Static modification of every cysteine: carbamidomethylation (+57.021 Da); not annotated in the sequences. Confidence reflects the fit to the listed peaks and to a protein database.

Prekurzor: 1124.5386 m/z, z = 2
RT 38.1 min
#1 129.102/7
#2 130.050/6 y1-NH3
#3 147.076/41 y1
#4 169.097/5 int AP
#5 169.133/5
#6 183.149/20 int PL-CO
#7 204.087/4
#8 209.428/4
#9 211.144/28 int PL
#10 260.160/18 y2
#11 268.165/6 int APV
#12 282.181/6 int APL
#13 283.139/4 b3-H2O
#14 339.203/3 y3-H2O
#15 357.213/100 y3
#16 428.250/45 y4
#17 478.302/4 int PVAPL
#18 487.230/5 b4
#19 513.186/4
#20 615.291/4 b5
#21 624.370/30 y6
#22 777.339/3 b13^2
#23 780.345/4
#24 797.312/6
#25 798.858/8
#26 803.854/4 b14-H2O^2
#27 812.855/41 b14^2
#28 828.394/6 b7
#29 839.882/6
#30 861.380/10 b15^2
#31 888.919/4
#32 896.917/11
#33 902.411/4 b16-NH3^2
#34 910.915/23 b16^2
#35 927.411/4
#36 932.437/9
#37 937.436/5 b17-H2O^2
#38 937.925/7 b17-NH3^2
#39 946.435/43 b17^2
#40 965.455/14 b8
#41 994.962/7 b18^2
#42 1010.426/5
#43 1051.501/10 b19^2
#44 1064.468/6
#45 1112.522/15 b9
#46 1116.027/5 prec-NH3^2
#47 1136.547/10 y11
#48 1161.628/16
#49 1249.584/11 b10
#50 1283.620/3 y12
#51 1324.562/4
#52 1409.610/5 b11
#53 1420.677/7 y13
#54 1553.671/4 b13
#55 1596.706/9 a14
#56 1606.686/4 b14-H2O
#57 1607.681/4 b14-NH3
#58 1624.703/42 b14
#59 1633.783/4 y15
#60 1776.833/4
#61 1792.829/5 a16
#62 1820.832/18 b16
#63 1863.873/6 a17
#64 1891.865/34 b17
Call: DGKWQNVHFHCSGAPVAPLQ, probability 99%
Error: -0.8 ppm
Explained intensity: 86%
Cleavages seen: 14 of 19
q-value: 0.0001
Taxon: Homo sapiens
Neutral mass: 2247.063 Da
Residues whose order the peaks leave open: D1-W4, N6-V7, S12-G13

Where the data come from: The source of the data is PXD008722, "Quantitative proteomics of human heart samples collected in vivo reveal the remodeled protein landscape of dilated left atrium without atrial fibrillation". In terms of species, the sample is from Homo sapiens. Conditions of this sample: material: right atrium biopsy; clinical group: mitral valve regurgitation; fraction: 10. Cleaved with trypsin. Instrument: Q Exactive (fragmentation by HCD).